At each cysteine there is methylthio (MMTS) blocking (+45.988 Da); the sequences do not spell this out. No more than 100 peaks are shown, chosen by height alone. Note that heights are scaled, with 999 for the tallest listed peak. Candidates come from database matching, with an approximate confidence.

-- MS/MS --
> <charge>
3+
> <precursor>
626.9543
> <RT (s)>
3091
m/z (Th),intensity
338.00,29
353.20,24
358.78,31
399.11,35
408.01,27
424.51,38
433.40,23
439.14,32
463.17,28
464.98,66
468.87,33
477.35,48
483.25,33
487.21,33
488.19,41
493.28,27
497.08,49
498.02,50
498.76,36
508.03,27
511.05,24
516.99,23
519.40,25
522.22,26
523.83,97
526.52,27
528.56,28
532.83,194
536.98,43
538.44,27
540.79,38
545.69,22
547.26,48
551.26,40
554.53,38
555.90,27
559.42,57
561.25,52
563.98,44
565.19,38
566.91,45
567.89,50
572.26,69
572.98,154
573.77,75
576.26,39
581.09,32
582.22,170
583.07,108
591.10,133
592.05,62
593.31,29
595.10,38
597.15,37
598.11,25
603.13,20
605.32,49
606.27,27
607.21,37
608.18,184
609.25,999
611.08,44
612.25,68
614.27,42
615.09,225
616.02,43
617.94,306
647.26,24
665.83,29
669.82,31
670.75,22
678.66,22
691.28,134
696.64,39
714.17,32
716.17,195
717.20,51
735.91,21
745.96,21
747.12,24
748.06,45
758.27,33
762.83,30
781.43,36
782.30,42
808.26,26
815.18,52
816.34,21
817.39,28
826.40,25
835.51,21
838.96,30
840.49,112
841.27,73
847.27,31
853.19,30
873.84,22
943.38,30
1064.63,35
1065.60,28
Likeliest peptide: EYRDTTVAGAVTQCYR (99%)
Intensity explained: 21%
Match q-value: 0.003
Species: Caenorhabditis elegans
Observed mass: 1877.841 Da
Residues the ladder does not order: E1-T5, T6-A8, G9-A10, Q13-C14, Y15-R16
Peaks accounted for:
y2	338.00
b10-H2O(2+) or y14-H2O(3+)	523.83
b10(2+)	532.83
b11(2+)	582.22
y11(2+)	608.18
y4	615.09
y4 13C	616.02
y5	716.17
y5 13C	717.20
y6	815.18
y6 13C	816.34
y8	943.38

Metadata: The study's record names Caenorhabditis elegans and Homo sapiens. Experimental condition: material: whole worms; extract: anti-HA immunoprecipitate; method: Orbitrap Fusion, CID ion trap. Enzymatic digestion was performed using trypsin. Fragmentation method: CID. Fragment tolerance: 0.5 m/z.